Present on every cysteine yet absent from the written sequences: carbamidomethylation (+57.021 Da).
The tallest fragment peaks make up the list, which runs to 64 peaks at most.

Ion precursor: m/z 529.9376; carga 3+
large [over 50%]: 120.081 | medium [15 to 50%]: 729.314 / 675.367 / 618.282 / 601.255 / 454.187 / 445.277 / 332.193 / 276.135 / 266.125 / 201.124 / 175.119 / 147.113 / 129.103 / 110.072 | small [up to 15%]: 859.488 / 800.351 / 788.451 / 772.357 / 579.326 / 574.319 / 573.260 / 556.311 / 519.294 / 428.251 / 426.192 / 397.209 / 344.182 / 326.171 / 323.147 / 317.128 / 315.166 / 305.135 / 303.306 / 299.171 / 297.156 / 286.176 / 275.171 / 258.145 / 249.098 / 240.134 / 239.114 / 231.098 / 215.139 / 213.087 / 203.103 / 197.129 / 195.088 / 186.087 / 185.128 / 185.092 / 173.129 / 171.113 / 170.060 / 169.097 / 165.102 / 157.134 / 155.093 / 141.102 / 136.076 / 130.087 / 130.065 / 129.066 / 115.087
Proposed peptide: HQGMFQALTEIGQK - 99%
Elemental formula: C69H110N20O21S
Precursor error: +2.2 ppm
Bonds covered: 12 of 13
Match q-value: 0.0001
Source protein: Solute carrier family 25 member 35 (Slc25a35, Q5SWT3)
Location: 146-159
Fragment ions: y1 = 147.113; y2 = 275.171; y3 = 332.193; y4 = 445.277; y5 = 574.319; y6 = 675.367; y7 = 788.451; y8 = 859.488; b2 = 266.125; b3 = 323.147; b4 = 454.187; b5 = 601.255; b6 = 729.314; b7 = 800.351; y1-H2O = 129.103; y1-NH3 = 130.087; y2-NH3 = 258.145; y3-NH3 = 315.166; y4-NH3 = 428.251; y5-H2O = 556.311; b2-NH3 = 249.098; b3-H2O = 305.135; a4 = 426.192; a5 = 573.260; a7 = 772.357; int(AL-CO) = 157.134; int(IG) = 171.113; int(AL) = 185.128; int(QG) = 186.087; int(LT-H2O) = 197.129; int(TE-CO) = 203.103; int(TE-H2O) = 213.087; int(LT) = 215.139; int(TE) = 231.098; int(FQ) = 276.135; int(ALT) = 286.176; int(IGQ) = 299.171; int(QGM) = 317.128; int(LTE-H2O) = 326.171; int(LTE) = 344.182; imm(H) = 110.072; imm(F) = 120.081

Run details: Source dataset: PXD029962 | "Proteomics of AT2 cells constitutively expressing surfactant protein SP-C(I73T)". The origin of the sample is Mus musculus. Sample details: strain: C57BL/6J; material: isolated lung alveolar type 2 cells; genotype: wild type (WT/CreERT). The proteins were cleaved with trypsin. Setup: Q Exactive HF, HCD.